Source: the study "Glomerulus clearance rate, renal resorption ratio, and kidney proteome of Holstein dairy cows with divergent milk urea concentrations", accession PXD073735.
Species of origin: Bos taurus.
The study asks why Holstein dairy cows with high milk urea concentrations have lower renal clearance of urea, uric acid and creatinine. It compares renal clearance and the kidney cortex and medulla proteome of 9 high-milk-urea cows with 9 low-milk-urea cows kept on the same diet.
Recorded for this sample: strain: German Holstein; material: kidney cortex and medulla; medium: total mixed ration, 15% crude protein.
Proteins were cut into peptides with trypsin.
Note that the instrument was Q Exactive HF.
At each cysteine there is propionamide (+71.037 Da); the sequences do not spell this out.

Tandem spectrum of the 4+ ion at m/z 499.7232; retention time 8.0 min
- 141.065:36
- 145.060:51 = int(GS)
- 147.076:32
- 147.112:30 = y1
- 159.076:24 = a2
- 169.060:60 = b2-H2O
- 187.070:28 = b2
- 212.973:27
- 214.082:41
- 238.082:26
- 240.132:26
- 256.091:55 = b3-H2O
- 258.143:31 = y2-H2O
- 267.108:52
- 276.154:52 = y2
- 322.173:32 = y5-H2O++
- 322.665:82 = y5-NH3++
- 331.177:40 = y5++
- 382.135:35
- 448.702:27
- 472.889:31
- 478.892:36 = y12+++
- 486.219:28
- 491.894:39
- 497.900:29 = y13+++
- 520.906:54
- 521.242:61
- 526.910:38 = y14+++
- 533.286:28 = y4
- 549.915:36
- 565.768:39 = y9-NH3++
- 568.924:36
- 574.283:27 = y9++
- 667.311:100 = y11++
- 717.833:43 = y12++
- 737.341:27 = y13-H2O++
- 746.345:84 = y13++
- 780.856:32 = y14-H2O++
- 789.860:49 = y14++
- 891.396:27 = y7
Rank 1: EGSGSSGTGEQKDN(deam)QKEEK
Chance of being right: 80%
Other candidates: EGSGSSGTGEQKDNQ(deam)KEEK 15%
These differ only in where the modification sits.
Organism: Bos taurus